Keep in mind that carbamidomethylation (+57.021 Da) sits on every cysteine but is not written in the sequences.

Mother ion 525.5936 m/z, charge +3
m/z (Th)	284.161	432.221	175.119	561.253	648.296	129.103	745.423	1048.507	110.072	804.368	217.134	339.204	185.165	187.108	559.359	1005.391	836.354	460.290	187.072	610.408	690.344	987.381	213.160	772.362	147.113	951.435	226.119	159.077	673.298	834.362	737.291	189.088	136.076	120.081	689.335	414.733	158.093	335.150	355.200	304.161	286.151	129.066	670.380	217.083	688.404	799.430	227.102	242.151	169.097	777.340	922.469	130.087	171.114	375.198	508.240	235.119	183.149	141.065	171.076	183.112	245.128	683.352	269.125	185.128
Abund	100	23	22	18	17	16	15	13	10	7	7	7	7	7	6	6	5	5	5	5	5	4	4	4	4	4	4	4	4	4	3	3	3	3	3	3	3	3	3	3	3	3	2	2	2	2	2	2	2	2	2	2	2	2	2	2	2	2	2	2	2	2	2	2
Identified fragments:
ion	m/z
y1 +R	175.119
y2 +E	304.161
y3 +A	375.198
y4 +G	432.221
y6 +SE	648.296
y7 +E	777.340
y8 +G	834.362
b6	670.380
y1-NH3	158.093
y2-H2O	286.151
Candidate: IKELADAGESEGAER (confidence 99%)
Modified residues: none
Molecular formula: C64H107N19O27
Precursor error: +0.4 ppm
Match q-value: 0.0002
Protein match: Aldehyde dehydrogenase AldA (aldA, A0ABY3YZF7)
Protein positions: 341-355
Precursor neutral mass: 1573.759 Da

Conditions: Source organism: Streptomyces rimosus subsp. rimosus. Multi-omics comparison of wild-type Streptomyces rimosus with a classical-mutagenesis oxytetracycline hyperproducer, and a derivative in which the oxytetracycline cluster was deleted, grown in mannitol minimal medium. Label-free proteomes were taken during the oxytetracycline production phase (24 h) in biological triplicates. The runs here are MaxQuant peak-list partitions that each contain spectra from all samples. Sample conditions: material: cells. Protease: trypsin. Instrument of acquisition: Q Exactive HF. Where isotope peaks gave a fragment's charge, it was converted to its singly charged m/z.